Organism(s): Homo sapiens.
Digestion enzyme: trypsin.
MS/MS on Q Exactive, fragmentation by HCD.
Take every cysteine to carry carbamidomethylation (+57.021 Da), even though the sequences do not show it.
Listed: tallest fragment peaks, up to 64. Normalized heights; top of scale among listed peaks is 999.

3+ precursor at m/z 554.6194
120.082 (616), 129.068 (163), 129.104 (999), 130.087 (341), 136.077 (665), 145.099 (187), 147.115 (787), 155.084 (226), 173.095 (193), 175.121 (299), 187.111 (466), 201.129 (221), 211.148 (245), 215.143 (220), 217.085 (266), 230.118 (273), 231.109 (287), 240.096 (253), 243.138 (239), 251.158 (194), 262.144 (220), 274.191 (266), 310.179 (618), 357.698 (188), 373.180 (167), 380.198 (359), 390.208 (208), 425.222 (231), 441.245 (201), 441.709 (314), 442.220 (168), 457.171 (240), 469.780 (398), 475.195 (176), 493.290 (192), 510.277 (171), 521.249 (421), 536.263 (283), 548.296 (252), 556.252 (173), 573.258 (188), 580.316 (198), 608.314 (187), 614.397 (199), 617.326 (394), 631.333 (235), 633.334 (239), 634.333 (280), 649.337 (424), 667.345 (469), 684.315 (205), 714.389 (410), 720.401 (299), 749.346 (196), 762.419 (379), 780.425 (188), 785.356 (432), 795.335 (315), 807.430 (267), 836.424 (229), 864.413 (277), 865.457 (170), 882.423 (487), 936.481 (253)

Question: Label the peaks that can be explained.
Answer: 147.115 y1 +K, 310.179 y2 +Y, 556.252 y4 +MD, 684.315 y5 +Q, 785.356 y6 +T, 882.423 y7 +P, 441.709 y7²⁺, 243.138 b2 +LE, 380.198 b3 +H, 493.290 b4 +L, 580.316 b5 +S, 667.345 b6 +S, 780.425 b7 +L, 129.104 y1-H2O, 130.087 y1-NH3, 864.413 y7-H2O, 649.337 b6-H2O, 762.419 b7-H2O, 215.143 a2, 425.222 HLSS internal, 136.077 immonium Y

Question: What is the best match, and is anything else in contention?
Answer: {"LEHLSSLPTQMDYK": "high"}

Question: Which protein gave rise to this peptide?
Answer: Signal peptidase complex subunit 1 (SPCS1, Q9Y6A9), residues 69 to 82.

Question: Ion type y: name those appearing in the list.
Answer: y1, y2, y4, y5, y6 and y7.

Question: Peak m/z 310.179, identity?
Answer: At m/z 310.179 the ion is y2, which denotes the last 2 residues (YK), charge 1+.

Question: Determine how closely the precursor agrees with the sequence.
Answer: Theoretical m/z 554.6116; mass error +14.0 ppm.